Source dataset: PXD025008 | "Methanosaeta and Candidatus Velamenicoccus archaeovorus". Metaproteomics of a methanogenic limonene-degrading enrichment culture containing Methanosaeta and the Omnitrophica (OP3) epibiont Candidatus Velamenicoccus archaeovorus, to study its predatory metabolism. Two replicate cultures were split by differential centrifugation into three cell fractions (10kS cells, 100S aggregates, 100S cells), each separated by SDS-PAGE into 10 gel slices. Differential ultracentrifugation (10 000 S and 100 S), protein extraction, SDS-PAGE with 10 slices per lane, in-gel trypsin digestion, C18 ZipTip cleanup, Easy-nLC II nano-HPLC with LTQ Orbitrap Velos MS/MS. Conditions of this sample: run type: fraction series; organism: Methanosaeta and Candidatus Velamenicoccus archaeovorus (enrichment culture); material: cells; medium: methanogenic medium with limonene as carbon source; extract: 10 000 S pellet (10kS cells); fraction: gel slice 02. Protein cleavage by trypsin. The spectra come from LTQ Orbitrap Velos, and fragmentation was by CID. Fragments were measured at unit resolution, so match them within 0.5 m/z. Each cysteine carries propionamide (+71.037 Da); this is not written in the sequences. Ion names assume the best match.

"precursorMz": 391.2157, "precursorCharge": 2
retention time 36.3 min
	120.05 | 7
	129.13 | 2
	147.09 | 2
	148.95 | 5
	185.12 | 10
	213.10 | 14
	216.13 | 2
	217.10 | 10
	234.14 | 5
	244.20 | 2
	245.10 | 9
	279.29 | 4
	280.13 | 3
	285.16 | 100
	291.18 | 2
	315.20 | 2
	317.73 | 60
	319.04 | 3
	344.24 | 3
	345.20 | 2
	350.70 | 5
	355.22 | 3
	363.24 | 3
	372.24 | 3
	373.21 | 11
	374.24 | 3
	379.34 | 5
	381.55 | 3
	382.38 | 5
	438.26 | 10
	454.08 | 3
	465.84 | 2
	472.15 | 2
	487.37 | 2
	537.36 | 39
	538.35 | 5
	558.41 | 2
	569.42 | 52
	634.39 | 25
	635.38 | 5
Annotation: [(291.18, "y3+ +SGK"), (438.26, "y4+ +F"), (537.36, "y5+ +V"), (634.39, "y6+ +P"), (317.73, "y6++"), (245.10, "b2+ +FP"), (344.24, "b3+ +V"), (635.38, "b6+ +FSG"), (129.13, "y1-H2O+"), (217.10, "a2+"), (382.38, "precursor-H2O++"), (538.35, "y5+ iso1")]
Candidate: FPVFSGK [95%]
Theoretical neutral mass: 780.4170 Da | Bond coverage: 5 of 6 | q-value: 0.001 | Observed mass: 780.417 Da | Stretches of unproven order: S5-G6